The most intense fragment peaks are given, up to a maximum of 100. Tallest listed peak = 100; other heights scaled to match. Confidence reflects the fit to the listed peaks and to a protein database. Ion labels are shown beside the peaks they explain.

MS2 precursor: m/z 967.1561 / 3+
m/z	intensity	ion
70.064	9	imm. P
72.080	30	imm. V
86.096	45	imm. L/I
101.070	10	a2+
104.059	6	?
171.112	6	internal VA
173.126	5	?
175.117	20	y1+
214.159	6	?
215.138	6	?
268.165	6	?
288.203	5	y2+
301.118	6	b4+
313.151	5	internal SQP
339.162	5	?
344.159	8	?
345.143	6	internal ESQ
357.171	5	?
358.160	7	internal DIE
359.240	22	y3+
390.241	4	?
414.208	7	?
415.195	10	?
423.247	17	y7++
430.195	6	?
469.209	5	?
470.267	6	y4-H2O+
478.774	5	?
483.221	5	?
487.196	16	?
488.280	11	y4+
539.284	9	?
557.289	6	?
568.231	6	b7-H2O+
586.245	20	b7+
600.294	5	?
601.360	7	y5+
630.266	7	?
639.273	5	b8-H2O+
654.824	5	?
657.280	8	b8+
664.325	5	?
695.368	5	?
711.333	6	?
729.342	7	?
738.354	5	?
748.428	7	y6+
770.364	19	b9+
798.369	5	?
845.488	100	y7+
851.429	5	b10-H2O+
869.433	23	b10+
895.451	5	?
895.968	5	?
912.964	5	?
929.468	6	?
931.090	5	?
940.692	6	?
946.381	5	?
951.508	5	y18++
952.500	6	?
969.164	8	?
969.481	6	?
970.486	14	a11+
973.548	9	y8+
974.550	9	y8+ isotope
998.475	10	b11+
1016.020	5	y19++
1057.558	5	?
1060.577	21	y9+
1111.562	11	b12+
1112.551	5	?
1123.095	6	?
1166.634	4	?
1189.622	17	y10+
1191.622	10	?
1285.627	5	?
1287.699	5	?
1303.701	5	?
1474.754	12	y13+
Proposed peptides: {"GAGDADVALVEIGGTVGDIESQPFLEAIR": "almost certain"}
Modifications: none
Formula: C126H203N33O45
Calculated mass: 2898.4611 Da
Share of listed intensity explained: 66%
Bonds covered: 18 of 28
Precursor neutral mass: 2898.446 Da

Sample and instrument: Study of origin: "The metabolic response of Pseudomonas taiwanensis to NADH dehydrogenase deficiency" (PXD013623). Sample from Pseudomonas taiwanensis. Recorded for this sample: strain: VLB120; material: cells. The proteins underwent trypsin digestion. For these measurements the instrument was 6550 iFunnel Q-TOF LC/MS.